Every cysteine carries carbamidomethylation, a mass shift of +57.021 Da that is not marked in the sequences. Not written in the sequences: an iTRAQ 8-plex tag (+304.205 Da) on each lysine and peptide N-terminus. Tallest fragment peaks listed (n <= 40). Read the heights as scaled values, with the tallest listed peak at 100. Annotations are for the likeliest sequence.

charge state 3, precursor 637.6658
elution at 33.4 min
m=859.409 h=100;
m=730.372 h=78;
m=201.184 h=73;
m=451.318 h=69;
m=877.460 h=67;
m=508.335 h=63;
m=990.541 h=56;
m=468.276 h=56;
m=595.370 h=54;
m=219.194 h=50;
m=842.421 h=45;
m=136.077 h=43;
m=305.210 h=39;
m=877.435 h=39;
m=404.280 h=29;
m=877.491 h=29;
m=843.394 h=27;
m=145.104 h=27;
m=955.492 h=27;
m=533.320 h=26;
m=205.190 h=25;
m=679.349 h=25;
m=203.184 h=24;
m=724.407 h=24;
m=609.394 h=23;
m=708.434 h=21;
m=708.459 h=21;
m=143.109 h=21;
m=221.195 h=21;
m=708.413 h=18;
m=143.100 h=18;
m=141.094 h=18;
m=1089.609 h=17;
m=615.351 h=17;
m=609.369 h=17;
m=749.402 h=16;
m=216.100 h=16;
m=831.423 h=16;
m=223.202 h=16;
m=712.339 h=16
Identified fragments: {"y1 +K": 451.318, "y2 +G": 508.335, "y3 +T": 609.394, "y4 +D": 724.407, "b1 +Y": 468.276, "b2 +F": 615.351, "b3 +D": 730.372, "b4 +E": 859.409, "a4": 831.423, "immonium Y": 136.077, "tag ion": 305.210}
Candidate peptides:
1. YFDEISQDTGK | very high, 99%
Modifications: only the fixed ones | Monoisotopic mass: 1909.9883 Da | Intensity explained: 38% | Protein's organism: Felis catus | Precursor neutral mass: 1909.976 Da | Order not shown by the fragments: I5-Q7

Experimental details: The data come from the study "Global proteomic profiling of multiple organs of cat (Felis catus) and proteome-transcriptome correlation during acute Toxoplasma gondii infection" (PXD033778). The sample is from Felis catus. Experimental condition: time: 7 days post-infection. Digestion enzyme: trypsin. Source instrument: TripleTOF 5600.